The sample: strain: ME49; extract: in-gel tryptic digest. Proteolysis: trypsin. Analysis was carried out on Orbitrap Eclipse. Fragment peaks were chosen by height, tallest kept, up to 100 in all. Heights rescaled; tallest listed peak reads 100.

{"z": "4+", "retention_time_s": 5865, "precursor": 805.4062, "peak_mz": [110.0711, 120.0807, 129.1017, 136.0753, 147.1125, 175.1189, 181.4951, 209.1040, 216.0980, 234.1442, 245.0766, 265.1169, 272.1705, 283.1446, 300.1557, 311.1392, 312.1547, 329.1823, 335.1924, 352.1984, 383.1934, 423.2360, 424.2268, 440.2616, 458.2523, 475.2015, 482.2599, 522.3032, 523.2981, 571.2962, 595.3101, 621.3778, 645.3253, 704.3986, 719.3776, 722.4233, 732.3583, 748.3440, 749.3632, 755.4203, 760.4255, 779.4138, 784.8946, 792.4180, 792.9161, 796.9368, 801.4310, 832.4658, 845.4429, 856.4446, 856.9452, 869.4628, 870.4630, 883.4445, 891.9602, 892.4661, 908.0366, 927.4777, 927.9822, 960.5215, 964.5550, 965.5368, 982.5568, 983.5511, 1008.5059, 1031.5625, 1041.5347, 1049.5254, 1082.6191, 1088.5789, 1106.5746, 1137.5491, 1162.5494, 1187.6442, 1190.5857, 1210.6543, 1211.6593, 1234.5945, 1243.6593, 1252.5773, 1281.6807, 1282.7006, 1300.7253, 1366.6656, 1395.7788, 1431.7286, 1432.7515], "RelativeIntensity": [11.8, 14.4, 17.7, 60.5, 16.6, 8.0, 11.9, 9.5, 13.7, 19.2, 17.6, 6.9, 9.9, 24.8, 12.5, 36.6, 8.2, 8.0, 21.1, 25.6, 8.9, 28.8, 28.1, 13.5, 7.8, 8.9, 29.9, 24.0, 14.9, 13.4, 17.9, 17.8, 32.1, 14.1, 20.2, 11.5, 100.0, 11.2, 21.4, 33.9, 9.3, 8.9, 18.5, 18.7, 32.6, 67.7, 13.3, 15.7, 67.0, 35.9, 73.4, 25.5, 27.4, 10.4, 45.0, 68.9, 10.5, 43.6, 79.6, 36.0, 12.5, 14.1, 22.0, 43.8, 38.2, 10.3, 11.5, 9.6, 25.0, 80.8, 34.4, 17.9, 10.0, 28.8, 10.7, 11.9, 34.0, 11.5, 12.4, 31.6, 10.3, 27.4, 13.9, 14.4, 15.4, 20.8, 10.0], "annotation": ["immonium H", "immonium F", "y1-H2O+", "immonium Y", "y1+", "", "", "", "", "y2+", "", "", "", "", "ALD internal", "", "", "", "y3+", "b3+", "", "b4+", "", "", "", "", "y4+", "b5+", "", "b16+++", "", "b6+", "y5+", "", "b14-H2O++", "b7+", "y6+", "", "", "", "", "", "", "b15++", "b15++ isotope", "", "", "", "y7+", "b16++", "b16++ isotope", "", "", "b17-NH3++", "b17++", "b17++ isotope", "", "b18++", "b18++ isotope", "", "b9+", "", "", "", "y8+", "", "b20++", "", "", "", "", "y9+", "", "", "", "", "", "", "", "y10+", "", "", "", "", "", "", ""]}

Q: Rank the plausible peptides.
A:
1. TIHAVVTLEAAHPDQQAALDEYISYFTSK (prob. 99%)